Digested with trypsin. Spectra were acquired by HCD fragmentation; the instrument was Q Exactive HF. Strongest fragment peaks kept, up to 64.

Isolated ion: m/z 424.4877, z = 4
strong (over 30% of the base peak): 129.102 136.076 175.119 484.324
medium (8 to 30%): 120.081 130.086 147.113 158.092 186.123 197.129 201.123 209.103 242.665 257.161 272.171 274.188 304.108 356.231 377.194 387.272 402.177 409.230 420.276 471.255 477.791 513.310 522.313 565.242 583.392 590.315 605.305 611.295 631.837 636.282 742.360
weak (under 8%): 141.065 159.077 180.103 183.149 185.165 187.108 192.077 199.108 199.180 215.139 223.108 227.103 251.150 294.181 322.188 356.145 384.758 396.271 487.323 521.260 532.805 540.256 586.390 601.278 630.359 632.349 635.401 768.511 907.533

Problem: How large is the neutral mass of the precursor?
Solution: 1693.922 Da, found by subtracting 1.00728 from the m/z and multiplying the difference by 4.

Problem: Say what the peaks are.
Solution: y1 +R (175.119) | y2 +V (274.188) | y3 +I (387.272) | y4 +P (484.324) | y4^2+ (242.665) | y5 +V (583.392) | y7 +GK (768.511) | y7^2+ (384.758) | y8^2+ +A (420.276) | y9^2+ +D (477.791) | y10^2+ +A (513.310) | y12^2+ +YA (630.359) | y2-NH3 (257.161) | a2 (158.092) | int ALH (322.188) | int AGKV (356.231) | Y immonium (136.076)

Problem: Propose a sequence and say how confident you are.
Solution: NALHYAADAGKVPIVR (very high)

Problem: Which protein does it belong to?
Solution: Uncharacterized protein (pdam_00013787, A0A3M6UFL9, Pocillopora damicornis), residues 39 to 54.

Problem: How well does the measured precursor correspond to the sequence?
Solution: The computed m/z is 424.4889; the error is therefore -2.8 ppm.